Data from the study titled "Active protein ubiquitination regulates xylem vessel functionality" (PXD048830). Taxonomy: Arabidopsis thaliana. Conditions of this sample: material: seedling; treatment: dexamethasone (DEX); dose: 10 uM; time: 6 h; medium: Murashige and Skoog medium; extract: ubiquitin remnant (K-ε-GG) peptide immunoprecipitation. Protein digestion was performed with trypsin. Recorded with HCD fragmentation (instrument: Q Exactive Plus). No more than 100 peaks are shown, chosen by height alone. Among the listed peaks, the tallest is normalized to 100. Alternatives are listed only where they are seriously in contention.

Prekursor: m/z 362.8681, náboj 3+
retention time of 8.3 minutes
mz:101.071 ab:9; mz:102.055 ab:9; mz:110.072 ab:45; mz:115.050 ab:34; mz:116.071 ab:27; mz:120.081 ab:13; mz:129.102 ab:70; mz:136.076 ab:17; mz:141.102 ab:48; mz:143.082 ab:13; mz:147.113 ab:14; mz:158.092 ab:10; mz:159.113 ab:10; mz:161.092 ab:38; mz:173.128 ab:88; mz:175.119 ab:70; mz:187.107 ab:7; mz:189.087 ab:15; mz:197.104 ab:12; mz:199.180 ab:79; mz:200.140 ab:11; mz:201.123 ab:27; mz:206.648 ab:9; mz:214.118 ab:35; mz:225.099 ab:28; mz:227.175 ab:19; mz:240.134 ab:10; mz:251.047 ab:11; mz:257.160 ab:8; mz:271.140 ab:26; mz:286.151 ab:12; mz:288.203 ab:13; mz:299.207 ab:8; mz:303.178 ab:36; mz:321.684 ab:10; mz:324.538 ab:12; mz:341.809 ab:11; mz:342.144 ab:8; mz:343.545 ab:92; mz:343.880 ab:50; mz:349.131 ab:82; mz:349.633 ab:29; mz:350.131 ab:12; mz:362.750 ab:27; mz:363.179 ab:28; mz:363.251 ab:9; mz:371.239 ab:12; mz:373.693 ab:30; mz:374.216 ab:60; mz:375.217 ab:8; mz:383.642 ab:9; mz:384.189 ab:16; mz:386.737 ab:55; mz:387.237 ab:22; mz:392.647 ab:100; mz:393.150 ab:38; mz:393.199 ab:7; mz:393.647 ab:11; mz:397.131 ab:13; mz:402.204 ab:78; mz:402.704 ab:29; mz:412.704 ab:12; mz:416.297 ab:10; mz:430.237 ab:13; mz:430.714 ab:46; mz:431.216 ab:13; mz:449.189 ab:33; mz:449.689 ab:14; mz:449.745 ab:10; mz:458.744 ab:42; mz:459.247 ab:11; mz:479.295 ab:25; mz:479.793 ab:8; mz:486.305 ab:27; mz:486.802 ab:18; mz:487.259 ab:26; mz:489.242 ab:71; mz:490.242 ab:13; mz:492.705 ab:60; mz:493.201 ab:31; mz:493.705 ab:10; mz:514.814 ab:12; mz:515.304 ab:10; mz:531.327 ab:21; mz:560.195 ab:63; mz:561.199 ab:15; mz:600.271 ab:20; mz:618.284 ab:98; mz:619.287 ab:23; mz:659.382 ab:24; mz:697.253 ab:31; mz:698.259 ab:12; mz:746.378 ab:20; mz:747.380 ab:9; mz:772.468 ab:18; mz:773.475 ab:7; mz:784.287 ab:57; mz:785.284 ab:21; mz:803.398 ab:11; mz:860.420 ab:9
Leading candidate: ILK[GG]EDAQR
Assignment confidence: firm
Theoretical neutral mass: 1085.5829 Da | Error: -0.4 ppm | Explained intensity: 23% | Cleavages seen: 7 of 7 | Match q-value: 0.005 | Measured neutral mass: 1085.582 Da
What each peak is: 618.284 = y5; 199.180 = a2; 489.242 = y4; 175.119 = y1; 374.216 = y3; 430.714 = y6++; 303.178 = y2; 487.259 = y7++; 619.287 = y5 13C; 600.271 = y5-H2O; 227.175 = b2; 490.242 = y4 13C; 431.216 = y6++ 13C; 286.151 = y2-NH3; 158.092 = y1-NH3; 102.055 = imm. E; 860.420 = y6; 101.071 = imm. Q; 375.217 = y3 13C